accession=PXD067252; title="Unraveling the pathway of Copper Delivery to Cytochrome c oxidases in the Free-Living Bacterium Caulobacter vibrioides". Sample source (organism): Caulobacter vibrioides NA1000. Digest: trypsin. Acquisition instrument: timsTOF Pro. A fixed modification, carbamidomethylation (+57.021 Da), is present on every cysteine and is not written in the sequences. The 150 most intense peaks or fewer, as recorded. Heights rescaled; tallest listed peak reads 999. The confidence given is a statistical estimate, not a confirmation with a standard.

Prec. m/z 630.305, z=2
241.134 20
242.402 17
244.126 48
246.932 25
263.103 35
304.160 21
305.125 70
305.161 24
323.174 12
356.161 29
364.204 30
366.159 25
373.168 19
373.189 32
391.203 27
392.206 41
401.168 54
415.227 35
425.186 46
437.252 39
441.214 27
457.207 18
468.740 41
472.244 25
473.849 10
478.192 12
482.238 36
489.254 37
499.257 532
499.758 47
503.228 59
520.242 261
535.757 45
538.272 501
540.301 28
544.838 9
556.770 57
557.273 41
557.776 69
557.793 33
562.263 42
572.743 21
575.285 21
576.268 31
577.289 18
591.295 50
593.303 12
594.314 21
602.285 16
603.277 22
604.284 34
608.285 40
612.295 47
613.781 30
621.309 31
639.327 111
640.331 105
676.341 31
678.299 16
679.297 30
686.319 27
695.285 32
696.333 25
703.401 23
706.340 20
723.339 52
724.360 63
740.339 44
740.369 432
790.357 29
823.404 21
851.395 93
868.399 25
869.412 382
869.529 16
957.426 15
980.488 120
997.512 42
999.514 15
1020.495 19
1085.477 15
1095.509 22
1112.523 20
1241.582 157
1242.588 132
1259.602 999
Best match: FDKETTPHER
Certainty: 99%
Elemental formula: C54H82N16O19
Calculated mass: 1258.5942 Da
Bond coverage: 9 of 9
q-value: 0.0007
Protein match: OsmC-related redox protein (CCNA_03093, A0A0H3CDX4)
Protein positions: 86-95
Taxon: Caulobacter vibrioides
Specificity: one end was not made by the enzyme
Order not shown by the fragments: none
Identified fragments:
mz,ion
263.103,b2
304.160,y2
373.189,b3-18
391.203,b3
441.214,y3
499.257,y8^2
499.758,y8^2 isotope
520.242,b4
538.272,y4
556.770,y9^2
557.273,y9^2 isotope
603.277,b5-18
621.309,precursor-18^2
639.327,y5
723.339,y6-17
740.369,y6
851.395,y7-18
869.412,y7
980.488,y8-17
997.512,y8
1085.477,b9
1095.509,y9-17
1112.523,y9
1259.602,precursor